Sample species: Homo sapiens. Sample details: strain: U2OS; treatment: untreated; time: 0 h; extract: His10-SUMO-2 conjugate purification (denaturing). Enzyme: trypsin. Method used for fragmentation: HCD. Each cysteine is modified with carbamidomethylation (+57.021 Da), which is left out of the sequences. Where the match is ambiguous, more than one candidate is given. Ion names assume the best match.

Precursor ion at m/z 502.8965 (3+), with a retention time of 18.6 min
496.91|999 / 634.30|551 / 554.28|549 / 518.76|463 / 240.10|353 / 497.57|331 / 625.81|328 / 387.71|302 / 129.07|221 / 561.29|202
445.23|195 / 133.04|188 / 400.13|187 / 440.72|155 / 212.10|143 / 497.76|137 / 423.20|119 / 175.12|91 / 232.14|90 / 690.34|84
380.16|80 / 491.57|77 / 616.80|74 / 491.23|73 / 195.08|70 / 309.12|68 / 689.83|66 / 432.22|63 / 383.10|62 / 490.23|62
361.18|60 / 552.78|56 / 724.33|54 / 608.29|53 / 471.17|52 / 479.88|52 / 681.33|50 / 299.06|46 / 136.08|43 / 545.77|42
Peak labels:
175.12 y1 +R
232.14 y2 +G
361.18 y3 +E
490.23 y4 +E
387.71 y6²⁺ +RK
445.23 y7²⁺ +D
518.76 y8²⁺ +F
554.28 y9²⁺ +A
634.30 y10²⁺ +C
423.20 y10³⁺
240.10 b2 +[-17.0265]-QQ
400.13 b3 +C
471.17 b4 +A
545.77 y9-NH3²⁺
383.10 b3-NH3
212.10 a2
133.04 imm. C(cam)
Peptide candidates: {"[-17.0265]-QQCAFDRKEEGR": 0.99}
Mods: cyclisation to pyroglutamate on the N-terminus | Elemental formula: C61H95N21O22S | Error: -0.3 ppm | Explained intensity: 51% | Cleavages seen: 9 of 11 | From protein: Protein FAM76B (FAM76B, Q5HYJ3) | Species: Homo sapiens | Neutral mass: 1505.668 Da